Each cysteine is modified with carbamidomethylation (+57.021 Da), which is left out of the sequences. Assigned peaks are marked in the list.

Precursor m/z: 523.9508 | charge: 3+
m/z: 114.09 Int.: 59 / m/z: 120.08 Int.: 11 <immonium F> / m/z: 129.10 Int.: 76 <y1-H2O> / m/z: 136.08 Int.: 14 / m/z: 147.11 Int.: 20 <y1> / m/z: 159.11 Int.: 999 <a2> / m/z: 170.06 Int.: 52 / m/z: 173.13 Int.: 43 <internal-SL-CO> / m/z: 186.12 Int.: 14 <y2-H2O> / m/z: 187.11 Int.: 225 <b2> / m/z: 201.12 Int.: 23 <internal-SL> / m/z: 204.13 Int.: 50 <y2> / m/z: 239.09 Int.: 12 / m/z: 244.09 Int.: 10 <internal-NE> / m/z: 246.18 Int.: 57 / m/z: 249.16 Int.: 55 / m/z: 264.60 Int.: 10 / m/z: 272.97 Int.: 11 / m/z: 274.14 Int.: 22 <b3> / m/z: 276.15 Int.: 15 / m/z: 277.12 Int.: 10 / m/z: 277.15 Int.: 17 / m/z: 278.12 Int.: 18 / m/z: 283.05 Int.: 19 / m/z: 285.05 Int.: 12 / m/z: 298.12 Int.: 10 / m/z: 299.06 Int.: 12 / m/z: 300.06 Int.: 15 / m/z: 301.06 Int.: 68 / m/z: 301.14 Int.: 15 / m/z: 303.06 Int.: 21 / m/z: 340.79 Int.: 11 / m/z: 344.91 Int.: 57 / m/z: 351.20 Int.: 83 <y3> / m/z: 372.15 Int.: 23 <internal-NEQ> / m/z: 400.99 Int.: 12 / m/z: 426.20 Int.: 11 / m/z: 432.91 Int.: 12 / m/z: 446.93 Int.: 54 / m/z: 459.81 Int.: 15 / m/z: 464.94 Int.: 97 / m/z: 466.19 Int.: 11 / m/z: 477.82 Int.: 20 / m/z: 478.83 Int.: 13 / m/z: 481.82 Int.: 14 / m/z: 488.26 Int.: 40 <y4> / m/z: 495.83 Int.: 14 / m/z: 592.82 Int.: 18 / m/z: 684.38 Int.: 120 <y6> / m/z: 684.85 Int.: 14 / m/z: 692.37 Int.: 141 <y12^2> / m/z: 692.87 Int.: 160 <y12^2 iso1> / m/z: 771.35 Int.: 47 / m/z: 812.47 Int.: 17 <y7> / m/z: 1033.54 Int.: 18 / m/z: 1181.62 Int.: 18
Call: SVSLNEQKPVHFGK
Conf.: almost certain, 99%
PTMs: none
Formula: C70H112N20O21
Error: -0.3 ppm
Matched intensity: 68%
Bonds covered: 8 of 13
Protein match: Zinc finger protein 544 (ZNF544, Q6NX49)
Location: 282-295
Taxon: Homo sapiens
Observed mass: 1568.831 Da
Order not shown by the fragments: S1-V2, L4-Q7, P9-V10

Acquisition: The sample analysed here came from Homo sapiens. How were the ions fragmented? By HCD.